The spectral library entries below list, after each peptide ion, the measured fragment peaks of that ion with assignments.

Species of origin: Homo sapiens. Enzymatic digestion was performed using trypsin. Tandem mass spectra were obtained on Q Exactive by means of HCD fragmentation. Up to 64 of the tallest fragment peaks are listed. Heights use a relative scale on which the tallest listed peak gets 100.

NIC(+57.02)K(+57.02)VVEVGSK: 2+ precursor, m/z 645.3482
1) 110.072|6
2) 129.102|74 [y1-H2O]
3) 130.086|19 [y1-NH3]
4) 133.043|20 [imm(C(cam))]
5) 141.102|18
6) 147.113|28 [y1]
7) 155.081|5
8) 155.118|10
9) 175.119|16
10) 183.113|20
11) 186.124|10
12) 200.139|100 [a2]
13) 201.123|15 [int VE-CO]
14) 211.107|6 [b2-NH3]
15) 216.134|6 [y2-H2O]
16) 226.119|5
17) 228.098|5
18) 228.134|21 [b2]
19) 229.118|8 [int VE]
20) 234.145|17 [y2]
21) 246.181|5
22) 259.104|6
23) 291.166|34 [y3]
24) 312.154|7
25) 329.128|12
26) 346.155|10 [int C(+57.02)K(+57.02)]
27) 388.164|11 [b3]
28) 390.235|25 [y4]
29) 416.260|8
30) 417.248|5
31) 427.243|11
32) 445.223|6 [int C(+57.02)K(+57.02)V]
33) 477.766|5
34) 519.278|14 [y5]
35) 523.275|6 [y9-NH3 2+]
36) 530.341|5
37) 531.784|35 [y9 2+]
38) 545.234|8
39) 584.805|7
40) 587.330|5
41) 588.326|13 [y10 2+]
42) 593.318|12
43) 618.346|26 [y6]
44) 622.836|7
45) 628.323|5
46) 636.340|5 [prec-H2O 2+]
47) 636.838|13 [prec-NH3 2+]
48) 672.350|11 [b5]
49) 673.337|11
50) 715.385|7
51) 717.413|27 [y7]
52) 771.420|7 [b6]
53) 772.405|9
54) 802.415|5
55) 829.434|5
56) 853.481|12
57) 857.928|6
58) 866.440|8
59) 900.460|10 [b7]
60) 902.531|17 [y8]
61) 915.495|8
62) 934.466|7
63) 1044.538|9
64) 1062.562|41 [y9]
Reliability: 90%